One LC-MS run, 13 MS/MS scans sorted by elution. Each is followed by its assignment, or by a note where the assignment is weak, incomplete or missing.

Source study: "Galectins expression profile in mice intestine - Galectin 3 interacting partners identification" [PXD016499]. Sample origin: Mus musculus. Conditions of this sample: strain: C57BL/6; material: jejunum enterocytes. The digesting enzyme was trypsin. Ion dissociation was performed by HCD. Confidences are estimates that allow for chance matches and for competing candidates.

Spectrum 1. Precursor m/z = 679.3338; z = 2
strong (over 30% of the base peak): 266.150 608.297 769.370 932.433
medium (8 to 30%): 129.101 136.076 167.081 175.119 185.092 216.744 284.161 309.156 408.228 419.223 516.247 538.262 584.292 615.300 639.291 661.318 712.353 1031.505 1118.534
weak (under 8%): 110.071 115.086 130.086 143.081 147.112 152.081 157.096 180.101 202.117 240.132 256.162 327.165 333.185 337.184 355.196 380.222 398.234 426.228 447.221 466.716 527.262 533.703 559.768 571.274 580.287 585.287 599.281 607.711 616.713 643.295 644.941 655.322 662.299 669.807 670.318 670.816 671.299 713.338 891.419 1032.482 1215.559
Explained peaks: 110.071 = imm(H), 115.086 = a2, 136.076 = imm(Y), 143.081 = b2, 157.096 = int PS-CO, 167.081 = int PS-H2O, 175.119 = y1, 185.092 = int PS, 240.132 = b3, 266.150 = int PSV-H2O, 284.161 = int PSV, 309.156 = b4-H2O, 327.165 = b4, 333.185 = y3, 355.196 = int APSV, 408.228 = b5-H2O, 426.228 = b5, 447.221 = int PSVY, 466.716 = y10 2+, 516.247 = y11 2+, 527.262 = y5, 559.768 = y12 2+, 584.292 = y6, 599.281 = y13-H2O 2+, 608.297 = y13 2+, 655.322 = y7, 670.318 = prec-H2O 2+, 670.816 = prec-NH3 2+, 712.353 = y8, 769.370 = y9, 932.433 = y10, 1031.505 = y11, 1118.534 = y12
Peptide: AAPSVYGGAGGHGTR
Confidence: 99%
Mods: none
Calculated mass: 1356.6535 Da
Explained intensity: 73%
Taxon: Mus musculus

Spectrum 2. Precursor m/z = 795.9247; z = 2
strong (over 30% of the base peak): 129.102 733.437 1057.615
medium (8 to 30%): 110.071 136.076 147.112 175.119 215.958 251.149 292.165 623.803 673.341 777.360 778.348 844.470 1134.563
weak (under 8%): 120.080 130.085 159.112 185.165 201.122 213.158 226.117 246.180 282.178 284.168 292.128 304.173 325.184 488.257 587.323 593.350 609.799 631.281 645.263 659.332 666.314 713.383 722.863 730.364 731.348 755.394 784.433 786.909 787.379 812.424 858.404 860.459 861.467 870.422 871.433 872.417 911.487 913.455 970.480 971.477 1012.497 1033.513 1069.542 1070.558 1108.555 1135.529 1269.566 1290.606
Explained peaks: 110.071 = imm(H), 129.102 = y1-H2O, 130.085 = y1-NH3, 136.076 = imm(Y), 147.112 = y1, 246.180 = y2, 325.184 = int PVQ, 488.257 = int PGPHV, 593.350 = y11 2+, 623.803 = b11 2+, 631.281 = b5, 673.341 = b12 2+, 722.863 = b13 2+, 730.364 = b6, 733.437 = y7, 786.909 = prec-H2O 2+, 844.470 = y8-NH3, 858.404 = b7, 1012.497 = b9, 1057.615 = y10
Peptide: C[Pyro-carbamidomethyl]VYKPVQPGPHVVK
Confidence: 70%
Close rivals: something unlisted [30%]

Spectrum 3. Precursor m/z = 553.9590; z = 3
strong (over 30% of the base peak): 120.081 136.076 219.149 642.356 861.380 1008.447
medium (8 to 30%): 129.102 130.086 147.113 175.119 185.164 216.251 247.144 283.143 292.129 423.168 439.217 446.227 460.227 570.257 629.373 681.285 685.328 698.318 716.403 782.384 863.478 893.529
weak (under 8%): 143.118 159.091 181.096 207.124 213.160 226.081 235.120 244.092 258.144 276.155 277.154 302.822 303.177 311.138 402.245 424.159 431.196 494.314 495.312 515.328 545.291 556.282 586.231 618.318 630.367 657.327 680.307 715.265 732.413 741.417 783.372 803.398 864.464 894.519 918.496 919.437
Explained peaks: 120.081 = imm(F), 175.119 = y1, 303.177 = y2, 460.227 = b7 2+, 556.282 = b4, 642.356 = y5, 657.327 = y11-NH3 2+, 685.328 = b5, 741.417 = y6, 782.384 = b6, 919.437 = b7
Peptide: [Delta:H(2)C(2)]-RFPEEPHVPLEQR
Confidence: 65%
Close rivals: something unlisted [35%]

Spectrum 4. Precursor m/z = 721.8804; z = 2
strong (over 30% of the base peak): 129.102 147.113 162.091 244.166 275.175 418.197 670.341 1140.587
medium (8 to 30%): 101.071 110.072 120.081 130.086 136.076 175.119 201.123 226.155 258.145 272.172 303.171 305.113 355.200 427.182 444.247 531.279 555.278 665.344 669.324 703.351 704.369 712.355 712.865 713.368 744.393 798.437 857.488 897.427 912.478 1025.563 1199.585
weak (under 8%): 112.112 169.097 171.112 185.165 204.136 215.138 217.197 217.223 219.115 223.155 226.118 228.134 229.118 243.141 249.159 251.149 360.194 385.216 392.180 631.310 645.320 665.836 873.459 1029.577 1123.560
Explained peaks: 112.112 = a1, 129.102 = y1-H2O, 130.086 = y1-NH3, 136.076 = imm(Y), 147.113 = y1, 201.123 = int DL-CO, 226.155 = y2-H2O, 228.134 = int LN, 229.118 = int DL, 244.166 = y2, 275.175 = a2, 303.171 = b2, 355.200 = y3-H2O, 392.180 = int YDL, 418.197 = b3, 427.182 = int PEAE, 444.247 = y4, 531.279 = b4, 555.278 = y5-H2O, 645.320 = b5, 670.341 = y6, 713.368 = prec-NH3 2+, 798.437 = y7, 912.478 = y8, 1025.563 = y9, 1123.560 = y10-NH3, 1140.587 = y10, 1199.585 = b10
Peptide: [Delta:H(2)C(2)]-IYDLNKPEAEPK
Confidence: 75%
Close rivals: something unlisted [25%]

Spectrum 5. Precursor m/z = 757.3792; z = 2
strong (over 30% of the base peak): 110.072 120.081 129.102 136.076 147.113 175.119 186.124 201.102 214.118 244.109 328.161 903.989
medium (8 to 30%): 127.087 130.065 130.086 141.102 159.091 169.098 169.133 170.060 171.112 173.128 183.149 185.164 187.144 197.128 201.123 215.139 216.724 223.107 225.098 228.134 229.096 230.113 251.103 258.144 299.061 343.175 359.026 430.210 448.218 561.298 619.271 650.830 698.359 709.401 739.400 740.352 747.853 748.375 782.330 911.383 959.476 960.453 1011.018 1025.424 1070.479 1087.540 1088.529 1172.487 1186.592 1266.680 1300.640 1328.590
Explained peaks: 110.072 = imm(H), 120.081 = imm(F), 129.102 = y1-H2O, 130.086 = y1-NH3, 147.113 = y1, 159.091 = imm(W), 186.124 = a2, 214.118 = b2, 328.161 = b3, 430.210 = y3-H2O, 448.218 = y3, 561.298 = y4, 650.830 = y10 2+, 698.359 = y5, 748.375 = prec-H2O 2+, 959.476 = y7, 1087.540 = y8, 1186.592 = y9, 1300.640 = y10
Peptide: NVNVQNFHIS[Formyl]WK
Confidence: 75%
Close rivals: something unlisted [25%]

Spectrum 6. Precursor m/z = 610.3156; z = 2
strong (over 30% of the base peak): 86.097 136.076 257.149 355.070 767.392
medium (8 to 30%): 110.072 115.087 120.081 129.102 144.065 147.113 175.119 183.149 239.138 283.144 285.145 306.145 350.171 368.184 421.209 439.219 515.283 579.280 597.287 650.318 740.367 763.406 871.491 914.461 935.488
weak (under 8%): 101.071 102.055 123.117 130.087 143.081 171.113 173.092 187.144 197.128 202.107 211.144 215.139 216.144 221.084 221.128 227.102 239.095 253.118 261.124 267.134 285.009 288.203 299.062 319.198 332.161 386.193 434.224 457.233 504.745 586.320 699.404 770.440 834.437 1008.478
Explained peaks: 86.097 = imm(L/I), 102.055 = imm(E), 129.102 = y1-H2O, 130.087 = y1-NH3, 144.065 = a1, 147.113 = y1, 257.149 = a2, 267.134 = b2-H2O, 285.145 = b2, 368.184 = b3-H2O, 386.193 = b3, 439.219 = b4-H2O, 457.233 = b4, 515.283 = y5-CH4SO, 579.280 = y5, 586.320 = y6-CH4SO, 650.318 = y6, 699.404 = y7-CH4SO, 763.406 = y7, 770.440 = y8-CH4SO, 834.437 = y8, 871.491 = y9-CH4SO, 935.488 = y9
Peptide: [Acetyl]-EITALAPSTM[Oxidation]K
Confidence: 75%
Close rivals: something unlisted [25%]

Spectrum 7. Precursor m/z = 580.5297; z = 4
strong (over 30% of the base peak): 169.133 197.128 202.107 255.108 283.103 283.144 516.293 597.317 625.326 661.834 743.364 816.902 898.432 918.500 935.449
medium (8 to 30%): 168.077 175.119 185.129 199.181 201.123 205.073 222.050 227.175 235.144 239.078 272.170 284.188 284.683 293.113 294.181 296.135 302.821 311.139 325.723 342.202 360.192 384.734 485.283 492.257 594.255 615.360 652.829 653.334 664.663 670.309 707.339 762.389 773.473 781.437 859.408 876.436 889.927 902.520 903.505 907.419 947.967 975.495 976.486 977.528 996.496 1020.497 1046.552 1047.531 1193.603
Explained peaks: -
Peptide: no reliable match

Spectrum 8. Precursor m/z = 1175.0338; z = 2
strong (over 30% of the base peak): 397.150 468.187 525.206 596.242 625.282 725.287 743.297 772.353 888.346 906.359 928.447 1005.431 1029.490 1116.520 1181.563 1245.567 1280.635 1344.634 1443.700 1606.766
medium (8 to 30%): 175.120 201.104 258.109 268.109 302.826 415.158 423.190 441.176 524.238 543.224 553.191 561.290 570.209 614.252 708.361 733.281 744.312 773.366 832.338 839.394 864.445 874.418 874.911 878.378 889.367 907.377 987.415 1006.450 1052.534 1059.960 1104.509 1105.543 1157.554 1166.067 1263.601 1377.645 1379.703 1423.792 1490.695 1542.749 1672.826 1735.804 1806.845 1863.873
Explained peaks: 201.104 = a1, 258.109 = int GEA, 268.109 = b2-H2O, 397.150 = b3-H2O, 415.158 = b3, 423.190 = y3, 468.187 = b4-H2O, 524.238 = y4, 525.206 = b5-H2O, 543.224 = b5, 561.290 = y5-CH4SO, 596.242 = b6-H2O, 614.252 = b6, 625.282 = y5, 725.287 = b7-H2O, 743.297 = b7, 772.353 = y6, 864.445 = y8-CH4SO, 888.346 = b8-H2O, 906.359 = b8, 928.447 = y8, 987.415 = b9-H2O, 1005.431 = b9, 1029.490 = y9, 1104.509 = b10, 1116.520 = y10, 1181.563 = y11-CH4SO, 1245.567 = y11, 1280.635 = y12-CH4SO, 1344.634 = y12, 1379.703 = y13-CH4SO, 1443.700 = y13, 1606.766 = y14, 1735.804 = y15, 1806.845 = y16, 1863.873 = y17
Peptide: [Acetyl]-WGEAGAEYVVESTGVFTTM[Oxidation]EK
Confidence: 65%
Close rivals: something unlisted [35%]

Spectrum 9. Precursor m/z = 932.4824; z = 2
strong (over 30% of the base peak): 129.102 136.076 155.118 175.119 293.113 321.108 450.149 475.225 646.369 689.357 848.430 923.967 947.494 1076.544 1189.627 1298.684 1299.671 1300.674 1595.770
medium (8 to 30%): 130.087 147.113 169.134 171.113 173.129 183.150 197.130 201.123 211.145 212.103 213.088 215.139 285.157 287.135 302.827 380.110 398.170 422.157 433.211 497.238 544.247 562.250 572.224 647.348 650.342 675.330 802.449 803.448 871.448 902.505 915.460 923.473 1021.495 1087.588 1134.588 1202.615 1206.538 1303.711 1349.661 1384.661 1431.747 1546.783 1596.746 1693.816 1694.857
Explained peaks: 171.113 = b1, 175.119 = y1, 433.211 = b3, 544.247 = b4-H2O, 562.250 = b4, 646.369 = y6, 675.330 = b5, 848.430 = y8, 923.473 = prec-H2O 2+, 923.967 = prec-NH3 2+, 947.494 = y9, 1076.544 = y10, 1189.627 = y11, 1431.747 = y13, 1546.783 = y14, 1693.816 = y15
Peptide: [Acetyl]-KFDEILEVSDGIMVAR
Confidence: 45%
Close rivals: something unlisted [55%]

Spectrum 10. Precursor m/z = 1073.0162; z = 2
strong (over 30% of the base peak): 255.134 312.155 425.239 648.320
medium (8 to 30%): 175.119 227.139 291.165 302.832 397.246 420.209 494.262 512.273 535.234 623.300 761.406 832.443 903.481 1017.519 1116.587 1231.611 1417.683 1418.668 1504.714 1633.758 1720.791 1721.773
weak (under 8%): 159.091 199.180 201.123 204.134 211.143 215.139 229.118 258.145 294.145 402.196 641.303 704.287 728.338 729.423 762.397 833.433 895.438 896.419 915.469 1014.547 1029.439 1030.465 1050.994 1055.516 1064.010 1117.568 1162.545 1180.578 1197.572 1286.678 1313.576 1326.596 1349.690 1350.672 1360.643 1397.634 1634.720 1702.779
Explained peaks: 201.123 = int LS, 204.134 = y2, 227.139 = a2, 229.118 = int LD, 255.134 = b2, 258.145 = int GLS, 291.165 = y3, 294.145 = b3-H2O, 312.155 = b3, 397.246 = a4, 402.196 = y4-H2O, 420.209 = y4, 425.239 = b4, 494.262 = b5-H2O, 512.273 = b5, 535.234 = y5, 623.300 = b6-H2O, 641.303 = b6, 648.320 = y6, 728.338 = b7, 761.406 = y7, 832.443 = y8, 903.481 = y9, 1017.519 = y10, 1029.439 = b10, 1064.010 = prec-H2O 2+, 1116.587 = y11, 1231.611 = y12, 1313.576 = b13, 1360.643 = y13, 1417.683 = y14, 1504.714 = y15, 1633.758 = y16, 1702.779 = y17-H2O, 1720.791 = y17
Peptide: [Delta:H(2)C(2)]-DLGLSESGEDVNAAILDESGK
Confidence: 85%
Close rivals: something unlisted [15%]
Mods: an acetaldehyde adduct on the N-terminus
Calculated mass: 2144.0121 Da
Explained intensity: 76%
Taxon: Mus musculus

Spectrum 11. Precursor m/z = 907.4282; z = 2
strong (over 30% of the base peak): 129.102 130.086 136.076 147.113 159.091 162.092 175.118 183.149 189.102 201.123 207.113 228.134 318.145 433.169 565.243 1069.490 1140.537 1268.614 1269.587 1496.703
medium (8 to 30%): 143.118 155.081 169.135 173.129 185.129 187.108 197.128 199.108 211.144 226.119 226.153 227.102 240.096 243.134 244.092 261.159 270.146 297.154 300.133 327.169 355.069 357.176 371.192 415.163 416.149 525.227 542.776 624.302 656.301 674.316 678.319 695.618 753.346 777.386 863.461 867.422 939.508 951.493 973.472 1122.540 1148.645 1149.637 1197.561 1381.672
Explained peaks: 129.102 = y1-H2O, 130.086 = y1-NH3, 136.076 = imm(Y), 147.113 = y1, 162.092 = a1, 173.129 = int LS-CO, 201.123 = int LS, 244.092 = int QD, 300.133 = b2-H2O, 318.145 = b2, 357.176 = int QDL, 415.163 = b3-H2O, 416.149 = b3-NH3, 433.169 = b3, 565.243 = y5, 656.301 = b6-H2O, 674.316 = b6, 678.319 = y6, 777.386 = y7, 1069.490 = y9, 1122.540 = y10-H2O, 1140.537 = y10, 1268.614 = y12, 1381.672 = y13, 1496.703 = y14
Peptide: [Acetyl]-FQDLGAAYEVLSDSEK
Confidence: 65%
Close rivals: something unlisted [35%]

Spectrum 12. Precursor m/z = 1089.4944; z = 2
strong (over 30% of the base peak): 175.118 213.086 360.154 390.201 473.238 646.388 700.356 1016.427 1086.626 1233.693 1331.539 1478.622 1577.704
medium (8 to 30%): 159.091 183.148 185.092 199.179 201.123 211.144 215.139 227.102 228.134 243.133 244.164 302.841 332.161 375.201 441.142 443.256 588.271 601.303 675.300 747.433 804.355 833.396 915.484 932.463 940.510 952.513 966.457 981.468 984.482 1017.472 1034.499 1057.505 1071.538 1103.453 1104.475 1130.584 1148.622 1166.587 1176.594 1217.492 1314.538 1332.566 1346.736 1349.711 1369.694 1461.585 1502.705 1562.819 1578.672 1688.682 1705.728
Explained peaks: 175.118 = y1, 185.092 = a2, 213.086 = b2, 228.134 = int QV, 332.161 = a3, 360.154 = b3, 375.201 = int QVF, 473.238 = b4, 588.271 = y4, 601.303 = b5, 675.300 = y5, 700.356 = b6, 804.355 = y6, 1016.427 = y8, 1057.505 = b9-H2O, 1103.453 = y9, 1217.492 = y10, 1314.538 = y11-NH3, 1331.539 = y11, 1461.585 = y12-NH3, 1478.622 = y12, 1577.704 = y13, 1705.728 = y14
Peptide: [Formyl]-SPFLQVFNNSPDESSYYR
Confidence: 55%
Close rivals: S[Formyl]PFLQVFNNSPDESSYYR [30%]

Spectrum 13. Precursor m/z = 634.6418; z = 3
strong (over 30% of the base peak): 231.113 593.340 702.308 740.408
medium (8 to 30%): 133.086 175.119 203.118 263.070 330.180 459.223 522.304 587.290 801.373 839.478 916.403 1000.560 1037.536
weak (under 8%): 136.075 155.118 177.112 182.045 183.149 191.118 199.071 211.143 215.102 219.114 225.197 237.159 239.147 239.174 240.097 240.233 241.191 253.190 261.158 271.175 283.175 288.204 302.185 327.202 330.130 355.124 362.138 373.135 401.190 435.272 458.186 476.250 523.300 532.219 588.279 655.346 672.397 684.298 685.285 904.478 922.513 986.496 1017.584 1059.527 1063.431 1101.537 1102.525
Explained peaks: 175.119 = y1, 191.118 = int FA-CO, 203.118 = a2, 215.102 = int DV, 219.114 = int FA, 231.113 = b2, 261.158 = int FI, 263.070 = int DM[Oxidation], 271.175 = y2-NH3, 288.204 = y2, 302.185 = a3, 330.130 = int DVD, 330.180 = b3, 355.124 = int EQD-H2O, 362.138 = int VDM[Oxidation], 373.135 = int EQD, 435.272 = y3, 458.186 = int QDVD, 459.223 = b4, 522.304 = y4, 593.340 = y5, 684.298 = b6-H2O, 685.285 = b6-NH3, 702.308 = b6, 740.408 = y6, 801.373 = b7, 839.478 = y7, 916.403 = b8, 922.513 = y8-CH4SO, 1037.536 = y9-CH4SO, 1063.431 = b9, 1101.537 = y9
Peptide: [Delta:H(2)C(2)]-FGVEQDVDM[Oxidation]VFASFIR
Confidence: 85%
Close rivals: something unlisted [15%]
Mods: an acetaldehyde adduct on the N-terminus and oxidation on M9
Calculated mass: 1900.9029 Da
Explained intensity: 76%
Taxon: Mus musculus